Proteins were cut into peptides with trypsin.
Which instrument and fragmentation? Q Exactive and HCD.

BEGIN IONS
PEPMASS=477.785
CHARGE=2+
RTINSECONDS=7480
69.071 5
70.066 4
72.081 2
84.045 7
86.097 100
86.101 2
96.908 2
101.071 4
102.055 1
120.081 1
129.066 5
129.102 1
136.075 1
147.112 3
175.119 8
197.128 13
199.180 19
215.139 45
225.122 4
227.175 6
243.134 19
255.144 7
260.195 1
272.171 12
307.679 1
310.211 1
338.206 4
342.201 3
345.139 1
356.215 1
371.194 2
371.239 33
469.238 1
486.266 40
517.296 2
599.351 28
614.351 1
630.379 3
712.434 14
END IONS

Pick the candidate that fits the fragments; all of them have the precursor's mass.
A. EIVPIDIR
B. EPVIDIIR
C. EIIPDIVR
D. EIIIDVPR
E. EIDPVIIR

The answer is D. The b and y ions that match come to 4 for A, 1 for B, 5 for C, 8 for D and 3 for E.

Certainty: confident
Fragment annotation:
86.097	L/I immonium
215.139	a2
486.266	y4
371.239	y3
599.351	y5
199.180	int II-CO
243.134	b2
712.434	y6
197.128	int VP
272.171	y2
175.119	y1
84.045	E-H2O immonium
255.144	y2-NH3
227.175	int II
225.122	b2-H2O
338.206	b3-H2O
70.066	P immonium
342.201	int IID
72.081	V immonium
102.055	a1
356.215	b3
469.238	y4-NH3